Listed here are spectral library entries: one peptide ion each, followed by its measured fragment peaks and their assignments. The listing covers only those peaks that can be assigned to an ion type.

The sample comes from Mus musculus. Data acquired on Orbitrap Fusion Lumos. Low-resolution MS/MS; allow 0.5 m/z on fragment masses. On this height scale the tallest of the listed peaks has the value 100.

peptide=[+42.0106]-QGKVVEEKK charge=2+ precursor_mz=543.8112
129.12 100 y1-H2O
147.08 28 y1
258.15 19 y2-NH3 or y4-H2O²⁺
386.20 13 y3-H2O
387.15 18 y3-NH3
404.28 16 y3
515.25 16 y4-H2O
533.39 21 y4
632.30 23 y5
731.45 12 y6
842.49 19 y7-NH3
Confidence in the match: 90%
Alternative assignments: QGK[+42.0106]VVEEKK [5%]